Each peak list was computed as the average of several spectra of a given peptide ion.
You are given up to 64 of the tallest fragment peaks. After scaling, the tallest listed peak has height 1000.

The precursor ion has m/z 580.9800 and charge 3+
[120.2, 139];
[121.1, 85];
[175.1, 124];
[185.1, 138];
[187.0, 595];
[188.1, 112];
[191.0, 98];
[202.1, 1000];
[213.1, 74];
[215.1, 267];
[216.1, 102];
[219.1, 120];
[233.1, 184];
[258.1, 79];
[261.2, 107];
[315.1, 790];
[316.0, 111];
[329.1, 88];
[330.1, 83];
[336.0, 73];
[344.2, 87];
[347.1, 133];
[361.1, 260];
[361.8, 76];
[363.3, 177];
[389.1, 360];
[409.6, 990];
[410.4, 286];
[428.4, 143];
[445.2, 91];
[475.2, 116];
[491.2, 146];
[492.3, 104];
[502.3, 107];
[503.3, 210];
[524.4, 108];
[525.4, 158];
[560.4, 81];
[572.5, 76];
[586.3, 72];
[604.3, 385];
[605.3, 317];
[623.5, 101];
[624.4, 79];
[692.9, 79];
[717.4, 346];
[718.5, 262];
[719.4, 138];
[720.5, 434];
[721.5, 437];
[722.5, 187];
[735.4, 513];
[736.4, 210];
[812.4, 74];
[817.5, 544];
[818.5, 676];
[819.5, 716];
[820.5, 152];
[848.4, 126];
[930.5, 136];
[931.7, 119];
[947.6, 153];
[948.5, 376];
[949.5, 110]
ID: FAQEMGFLPPVVHIR
Reliability: 99%
Chemical formula: C82H125N21O19S
From protein: Flagellar biosynthesis protein FlhA (flhA, P76298)
Residues: 394-408
Order not fixed by the main ion series: F1-A2, E4-F7, H13-I14
Ions assigned: 175.1 (y1), 191.0 (a2), 213.1 (y3(2+)), 219.1 (b2), 329.1 (b3-18), 347.1 (b3), 409.6 (y7(2+)), 502.3 (b9-18(2+) or y13-18(3+)), 524.4 (y4), 623.5 (y5), 720.5 (y6), 817.5 (y7), 930.5 (y8)

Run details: This one is from Escherichia coli. For these spectra the fragmentation method was HCD. The fragment scans are low resolution (about ±0.5 m/z).